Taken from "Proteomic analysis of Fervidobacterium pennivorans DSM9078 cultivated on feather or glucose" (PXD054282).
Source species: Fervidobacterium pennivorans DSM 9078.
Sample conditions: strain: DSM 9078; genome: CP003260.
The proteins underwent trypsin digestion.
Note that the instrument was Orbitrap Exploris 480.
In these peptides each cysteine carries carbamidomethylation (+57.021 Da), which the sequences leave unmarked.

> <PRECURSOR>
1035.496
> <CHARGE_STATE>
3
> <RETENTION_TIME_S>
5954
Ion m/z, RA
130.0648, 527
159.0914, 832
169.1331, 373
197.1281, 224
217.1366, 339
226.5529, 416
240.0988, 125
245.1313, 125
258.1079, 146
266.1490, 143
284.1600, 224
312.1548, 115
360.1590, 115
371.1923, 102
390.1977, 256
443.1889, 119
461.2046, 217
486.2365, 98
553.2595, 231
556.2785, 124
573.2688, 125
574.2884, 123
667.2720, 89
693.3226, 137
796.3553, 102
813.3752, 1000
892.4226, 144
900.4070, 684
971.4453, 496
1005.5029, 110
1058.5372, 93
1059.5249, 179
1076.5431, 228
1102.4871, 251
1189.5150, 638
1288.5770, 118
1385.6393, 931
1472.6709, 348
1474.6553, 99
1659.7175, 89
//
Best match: MIDTLFNGLAIEQWSPVSMASPYYNEK
Probability: 0.99
PTMs: none
Intensity explained: 87%
Bonds covered: 17 of 26
Organism: Fervidobacterium pennivorans
Order not shown by the fragments: M1-I2, F6-G8, I11-W14, P22-Y23, N25-K27
Annotated peaks: 159.0914 (W immonium), 169.1331 (internal PV-CO), 197.1281 (internal PV), 217.1366 (a2), 240.0988 (internal EQ-H2O), 245.1313 (b2), 258.1079 (internal EQ), 266.1490 (internal SPV-H2O), 284.1600 (internal SPV), 360.1590 (b3), 371.1923 (internal IEQ), 390.1977 (y3), 461.2046 (b4), 486.2365 (internal PVSMA), 553.2595 (y4), 556.2785 (b5-H2O), 573.2688 (internal PVSMAS), 574.2884 (b5), 667.2720 (internal PYYNE), 693.3226 (y12++), 796.3553 (y6-NH3), 813.3752 (y6), 892.4226 (b8), 900.4070 (y7), 971.4453 (y8), 1005.5029 (b9), 1058.5372 (b10-H2O), 1059.5249 (b10-NH3), 1076.5431 (b10), 1102.4871 (y9), 1189.5150 (y10), 1288.5770 (y11), 1385.6393 (y12), 1472.6709 (y13)